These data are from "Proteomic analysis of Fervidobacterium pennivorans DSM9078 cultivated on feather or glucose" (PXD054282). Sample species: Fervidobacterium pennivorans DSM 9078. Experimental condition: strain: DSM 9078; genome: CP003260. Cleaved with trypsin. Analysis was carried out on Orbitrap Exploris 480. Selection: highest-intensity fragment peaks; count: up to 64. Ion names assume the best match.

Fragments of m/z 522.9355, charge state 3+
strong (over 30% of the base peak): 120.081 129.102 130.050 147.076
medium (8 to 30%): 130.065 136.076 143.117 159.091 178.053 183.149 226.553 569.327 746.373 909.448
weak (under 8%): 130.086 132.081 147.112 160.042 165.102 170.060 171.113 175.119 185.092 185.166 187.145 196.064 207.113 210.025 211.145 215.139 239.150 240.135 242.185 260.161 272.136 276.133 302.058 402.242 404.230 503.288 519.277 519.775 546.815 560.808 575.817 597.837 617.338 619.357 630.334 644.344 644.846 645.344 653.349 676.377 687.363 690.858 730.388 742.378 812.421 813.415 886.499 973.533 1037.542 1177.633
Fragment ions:
immonium W 159.091
y7 909.448
immonium Y 136.076
y6 746.373
y1 175.119
y5 617.338
y9^2+ 575.817
y11^2+ 690.858
y8^2+ isotope 519.775
y8^2+ 519.277
y8 1037.542
y3 402.242
y2-NH3 272.136
y4 503.288
Candidate peptides:
* WTELKYENTINR [99%]
Mods: none
Theoretical neutral mass: 1565.7838 Da
Precursor error: +0.6 ppm
Matched intensity: 16%
Bonds covered: 9 of 11
Taxon: Fervidobacterium pennivorans
Measured neutral mass: 1565.785 Da
Order taken from the database: T2-E3, I10-N11